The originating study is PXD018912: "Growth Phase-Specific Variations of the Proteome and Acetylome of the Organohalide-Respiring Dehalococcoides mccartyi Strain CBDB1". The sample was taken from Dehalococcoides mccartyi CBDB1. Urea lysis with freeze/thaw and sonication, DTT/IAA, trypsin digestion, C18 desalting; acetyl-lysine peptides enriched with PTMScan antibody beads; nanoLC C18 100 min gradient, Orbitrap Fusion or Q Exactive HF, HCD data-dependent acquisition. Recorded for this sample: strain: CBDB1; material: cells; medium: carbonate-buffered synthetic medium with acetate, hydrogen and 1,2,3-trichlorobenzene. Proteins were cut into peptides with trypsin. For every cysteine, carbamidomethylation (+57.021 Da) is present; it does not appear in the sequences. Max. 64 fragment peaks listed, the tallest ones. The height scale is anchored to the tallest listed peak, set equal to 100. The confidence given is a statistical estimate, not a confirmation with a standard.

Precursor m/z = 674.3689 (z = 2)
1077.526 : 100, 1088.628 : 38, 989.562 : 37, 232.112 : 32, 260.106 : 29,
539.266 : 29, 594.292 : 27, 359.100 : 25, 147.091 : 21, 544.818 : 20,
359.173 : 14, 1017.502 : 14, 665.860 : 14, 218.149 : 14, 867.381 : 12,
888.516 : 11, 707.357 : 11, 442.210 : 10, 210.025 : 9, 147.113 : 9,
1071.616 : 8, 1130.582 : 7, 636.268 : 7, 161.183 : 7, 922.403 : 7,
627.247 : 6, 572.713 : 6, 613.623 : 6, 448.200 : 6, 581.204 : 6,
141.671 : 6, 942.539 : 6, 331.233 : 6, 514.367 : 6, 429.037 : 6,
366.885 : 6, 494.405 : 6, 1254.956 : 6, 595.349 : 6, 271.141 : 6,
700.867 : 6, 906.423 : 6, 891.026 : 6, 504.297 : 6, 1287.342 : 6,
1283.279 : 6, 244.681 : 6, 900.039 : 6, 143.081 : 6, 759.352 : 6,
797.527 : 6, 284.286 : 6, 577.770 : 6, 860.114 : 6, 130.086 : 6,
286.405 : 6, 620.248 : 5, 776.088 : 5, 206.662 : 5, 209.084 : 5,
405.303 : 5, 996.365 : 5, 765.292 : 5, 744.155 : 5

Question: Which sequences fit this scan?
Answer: CVVTSNKEVIAK
Certainty: 0.99
Next best: none in contention

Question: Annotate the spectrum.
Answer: y(1)-NH3 = 130.086 | y(1) = 147.113 | y(2) = 218.149 | a(2) = 232.112 | b(2) = 260.106 | y(3) = 331.233 | b(3) = 359.173 | b(4)-H2O = 442.210 | y(10)++ = 544.818 | p-NH3++ = 665.860 | y(8) = 888.516 | y(9) = 989.562 | b(9) = 1017.502 | y(10) = 1088.628 | b(10) = 1130.582
Probable co-eluting peptide: AAQPLCTSESGVK (2+), giving b(2) = 143.081 | b(3) = 271.141 | y(7) = 707.357 | y(8) = 867.381 | y(10) = 1077.526